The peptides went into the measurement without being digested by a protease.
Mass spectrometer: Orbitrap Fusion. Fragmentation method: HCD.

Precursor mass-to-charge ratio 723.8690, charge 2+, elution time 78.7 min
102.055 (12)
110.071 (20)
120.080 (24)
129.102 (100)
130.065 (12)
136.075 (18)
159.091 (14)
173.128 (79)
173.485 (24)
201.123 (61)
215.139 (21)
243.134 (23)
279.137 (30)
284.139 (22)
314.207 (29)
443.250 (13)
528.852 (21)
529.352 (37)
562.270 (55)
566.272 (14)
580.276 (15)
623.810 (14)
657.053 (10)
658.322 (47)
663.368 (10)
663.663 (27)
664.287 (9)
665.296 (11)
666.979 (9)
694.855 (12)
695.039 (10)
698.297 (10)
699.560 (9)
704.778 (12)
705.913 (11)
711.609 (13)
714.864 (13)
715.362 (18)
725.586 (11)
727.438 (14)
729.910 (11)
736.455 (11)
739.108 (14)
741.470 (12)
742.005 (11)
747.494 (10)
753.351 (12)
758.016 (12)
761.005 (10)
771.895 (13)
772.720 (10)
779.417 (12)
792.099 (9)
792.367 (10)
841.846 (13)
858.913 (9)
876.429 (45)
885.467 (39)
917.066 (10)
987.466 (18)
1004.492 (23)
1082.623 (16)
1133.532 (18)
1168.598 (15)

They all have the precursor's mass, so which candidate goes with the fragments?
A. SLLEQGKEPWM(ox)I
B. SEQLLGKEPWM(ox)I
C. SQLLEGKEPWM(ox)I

Candidate A.

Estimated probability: 99%
Labelled peaks:
| m/z | ion |
|---|---|
| 102.055 | immonium E |
| 159.091 | immonium W |
| 173.128 | a2 |
| 201.123 | b2 |
| 215.139 | y2-CH4SO |
| 243.134 | LE internal |
| 279.137 | y2 |
| 284.139 | PW internal |
| 314.207 | b3 |
| 443.250 | b4 |
| 562.270 | y4 |
| 623.810 | y10²⁺ |
| 658.322 | b11²⁺ |
| 714.864 | precursor-H2O²⁺ |
| 715.362 | precursor-NH3²⁺ |
| 876.429 | y7 |
| 885.467 | b8 |
| 987.466 | y8-NH3 |
| 1004.492 | y8 |
| 1133.532 | y9 |
| 1168.598 | b10 |